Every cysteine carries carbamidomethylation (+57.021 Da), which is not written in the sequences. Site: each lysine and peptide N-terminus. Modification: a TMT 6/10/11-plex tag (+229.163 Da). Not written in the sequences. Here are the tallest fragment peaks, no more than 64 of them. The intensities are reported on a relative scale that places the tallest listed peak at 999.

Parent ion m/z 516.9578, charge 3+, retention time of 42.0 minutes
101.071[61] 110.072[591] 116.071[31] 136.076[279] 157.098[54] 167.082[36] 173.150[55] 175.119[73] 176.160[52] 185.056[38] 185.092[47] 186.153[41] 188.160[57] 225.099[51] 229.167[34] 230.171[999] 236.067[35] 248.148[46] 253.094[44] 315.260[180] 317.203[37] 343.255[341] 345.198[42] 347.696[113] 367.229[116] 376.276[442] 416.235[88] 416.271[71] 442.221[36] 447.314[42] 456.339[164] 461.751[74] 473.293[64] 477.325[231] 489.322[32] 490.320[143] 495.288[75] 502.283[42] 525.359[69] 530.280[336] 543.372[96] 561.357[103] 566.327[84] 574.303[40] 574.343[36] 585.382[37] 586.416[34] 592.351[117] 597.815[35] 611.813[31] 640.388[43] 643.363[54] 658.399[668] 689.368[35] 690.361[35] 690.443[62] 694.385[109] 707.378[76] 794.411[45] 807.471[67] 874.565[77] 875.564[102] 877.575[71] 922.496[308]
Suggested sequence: ILSDPSDDTK (0.99)
Formula: C61[13C]8H115N13[15N]2O24
Theoretical neutral mass: 1547.8448 Da
Precursor mass error: +4.3 ppm
Explained intensity: 46%
Cleavages seen: 9 of 9
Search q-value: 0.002
Order not shown by the fragments: none
Fragment matches: 230.171 (cleaved tag) | 315.260 (a1) | 343.255 (b1) | 376.276 (y1) | 456.339 (b2) | 477.325 (y2) | 525.359 (b3-H2O) | 543.372 (b3) | 574.343 (y3-H2O) | 592.351 (y3) | 640.388 (b4-H2O) | 658.399 (b4) | 689.368 (y4-H2O) | 707.378 (y4) | 794.411 (y5)
Probable second peptide in the scan: HQAQIDHYLGLANK, charge 4, m/z 517.30; its peaks: 490.320 (y2) | 495.288 (b2) | 561.357 (y3) | 566.327 (b3) | 694.385 (b4) | 807.471 (b5) | 922.496 (b6)

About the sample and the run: The material is from Mus musculus. Gastrocnemius or tibialis anterior lysed in SDC, trypsin digested, TMT 10-plex labeled, high-pH fractionated into 12 fractions; nanoLC (EASY-nLC 1000, C18, 90 min gradient) on Q Exactive HF, HCD. Experimental condition: material: skeletal muscle. Digestion: trypsin. Instrument for these spectra: Q Exactive HF.